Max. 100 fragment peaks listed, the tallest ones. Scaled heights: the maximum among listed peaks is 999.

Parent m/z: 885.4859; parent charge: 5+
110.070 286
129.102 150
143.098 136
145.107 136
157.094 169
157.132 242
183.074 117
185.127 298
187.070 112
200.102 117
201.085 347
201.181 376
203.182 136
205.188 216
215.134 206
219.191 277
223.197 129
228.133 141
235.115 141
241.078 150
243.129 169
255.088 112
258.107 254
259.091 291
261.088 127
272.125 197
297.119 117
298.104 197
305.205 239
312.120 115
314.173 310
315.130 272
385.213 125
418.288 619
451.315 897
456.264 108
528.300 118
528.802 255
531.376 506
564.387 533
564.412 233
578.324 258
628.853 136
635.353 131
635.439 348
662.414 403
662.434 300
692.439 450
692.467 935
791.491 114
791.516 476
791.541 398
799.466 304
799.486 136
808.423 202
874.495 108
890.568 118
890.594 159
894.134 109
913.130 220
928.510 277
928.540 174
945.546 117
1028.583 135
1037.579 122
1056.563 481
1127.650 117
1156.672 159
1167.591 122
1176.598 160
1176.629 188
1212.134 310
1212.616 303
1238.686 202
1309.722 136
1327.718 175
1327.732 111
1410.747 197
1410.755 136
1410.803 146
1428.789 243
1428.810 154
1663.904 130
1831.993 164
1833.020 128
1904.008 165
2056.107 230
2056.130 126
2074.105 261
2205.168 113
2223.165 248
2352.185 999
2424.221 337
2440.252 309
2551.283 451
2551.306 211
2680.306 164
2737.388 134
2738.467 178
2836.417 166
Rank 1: (+304.21)-LIMHEQVTATPHLGASTMEAQEGVAIEIAEAVVGALK(+304.21) (99%)
Modified residues: an iTRAQ 8-plex tag on the N-terminus and an iTRAQ 8-plex tag on K37
Formula: C180[13C]14H324N50[15N]2O60S2
Precursor error: +4.0 ppm
Intensity explained: 57%
Cleavages seen: 25 of 36
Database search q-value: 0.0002
Residues whose order the peaks leave open: P11-G14, S16-M18, A25-A31
Fragment ions:
imm(H)	110.070
int(AI-CO)	157.132
int(AI)	185.127
int(EG)	187.070
int(AQ)	200.102
int(QV)	228.133
int(EQ)	258.107
int(ME)	261.088
int(AEA)	272.125
int(QEG-H2O)	297.119
int(AIE)	314.173
int(QEG)	315.130
b1	418.288
y1	451.315
b6(2+)	528.802
b2	531.376
y2	564.412
b7(2+)	578.324
b8(2+)	628.853
b15(3+)	635.353
y3	635.439
b3	662.414
y4	692.467
y5	791.541
b4	799.486
b20(3+)	808.423
y6	890.594
b22(3+)	894.134
b23(3+)	913.130
b5	928.510
y16-NH3(2+)	928.540
a6	1028.583
b6	1056.563
b19-H2O(2+)	1167.591
b19(2+)	1176.598
b20(2+)	1212.134
b8-H2O	1238.686
b9-H2O	1309.722
b9	1327.732
b10-H2O	1410.755
b10	1428.789
b14	1833.020
b15	1904.008
b17-H2O	2074.105
b18-H2O	2205.168
b18	2223.165
b19	2352.185
b21	2551.306
b22	2680.306
b23	2737.388
b24	2836.417

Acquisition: This sample is of Arachis hypogaea origin. Conditions of this sample: run type: fraction series; material: shell; extract: high-pH reversed-phase peptide fraction; itraq channels: mixed treatment conditions. Peptides were generated by digestion with trypsin. Run on TripleTOF 5600.